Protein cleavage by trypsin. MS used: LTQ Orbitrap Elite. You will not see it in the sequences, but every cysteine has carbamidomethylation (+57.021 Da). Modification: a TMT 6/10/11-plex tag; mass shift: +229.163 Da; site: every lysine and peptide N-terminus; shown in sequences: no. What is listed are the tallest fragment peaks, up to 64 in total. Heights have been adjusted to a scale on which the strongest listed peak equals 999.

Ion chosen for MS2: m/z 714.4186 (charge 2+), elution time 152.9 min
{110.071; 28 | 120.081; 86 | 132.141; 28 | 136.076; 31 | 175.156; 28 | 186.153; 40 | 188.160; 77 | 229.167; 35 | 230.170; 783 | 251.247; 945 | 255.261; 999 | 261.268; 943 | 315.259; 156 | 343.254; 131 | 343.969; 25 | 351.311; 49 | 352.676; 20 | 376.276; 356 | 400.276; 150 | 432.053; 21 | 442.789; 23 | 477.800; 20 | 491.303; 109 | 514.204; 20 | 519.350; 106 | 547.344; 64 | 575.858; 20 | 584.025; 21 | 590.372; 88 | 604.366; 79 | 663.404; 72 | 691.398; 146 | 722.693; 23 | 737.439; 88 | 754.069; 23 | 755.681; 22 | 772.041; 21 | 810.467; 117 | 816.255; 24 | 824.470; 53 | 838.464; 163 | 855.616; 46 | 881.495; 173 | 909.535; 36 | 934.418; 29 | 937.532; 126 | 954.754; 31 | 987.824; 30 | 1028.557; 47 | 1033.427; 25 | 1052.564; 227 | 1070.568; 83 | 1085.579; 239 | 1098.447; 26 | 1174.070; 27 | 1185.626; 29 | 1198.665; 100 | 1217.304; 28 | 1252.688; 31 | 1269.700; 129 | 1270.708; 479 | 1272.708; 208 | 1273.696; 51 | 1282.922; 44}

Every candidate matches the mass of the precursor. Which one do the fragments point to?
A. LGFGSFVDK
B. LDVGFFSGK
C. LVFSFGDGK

A
b and y ions that find a matching peak: 16 for A, 4 for B and 4 for C.

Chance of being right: 0.99
Peak labels:
immonium F: 120.081
whole tag: 230.170
a1: 315.259
b1: 343.254
y1: 376.276
b2: 400.276
y2: 491.303
a3: 519.350
b3: 547.344
y3: 590.372
b4: 604.366
a5: 663.404
b5: 691.398
y4: 737.439
a6: 810.467
y5: 824.470
b6: 838.464
y6: 881.495
a7: 909.535
b7: 937.532
y7: 1028.557
b8: 1052.564
y8: 1085.579